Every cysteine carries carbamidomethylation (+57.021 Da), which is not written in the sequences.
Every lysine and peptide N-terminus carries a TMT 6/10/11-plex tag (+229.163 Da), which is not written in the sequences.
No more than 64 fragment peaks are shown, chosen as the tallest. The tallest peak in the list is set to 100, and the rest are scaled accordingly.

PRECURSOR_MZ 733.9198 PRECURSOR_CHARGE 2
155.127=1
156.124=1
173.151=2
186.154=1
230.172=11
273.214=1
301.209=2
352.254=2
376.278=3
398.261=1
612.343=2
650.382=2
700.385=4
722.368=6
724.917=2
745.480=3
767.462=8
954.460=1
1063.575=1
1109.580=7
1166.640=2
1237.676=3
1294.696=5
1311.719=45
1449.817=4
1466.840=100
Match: AGLNDLGQAK, carrying a sodium ion in place of a proton (+21.982 Da) at an undetermined site
Confidence in the match: low, 40%
Other possibilities: something unlisted (low, 60%)
Measured neutral mass: 1465.825 Da
Peak labels:
230.172,tag ion
273.214,a1
301.209,b1
376.278,y1
722.368,b5
724.917,p-H2O²⁺
745.480,y5
1166.640,y9
1466.840,p

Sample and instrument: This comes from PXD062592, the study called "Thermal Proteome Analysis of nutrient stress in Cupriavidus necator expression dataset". Organism(s): Cupriavidus necator H16. Sample conditions: strain: H16; material: cells. The protein sample was treated with trypsin for digestion. The mass spectrometer was Q Exactive. These are deconvoluted peaks, so an ion of higher charge, the precursor included, can appear at its 1+ m/z.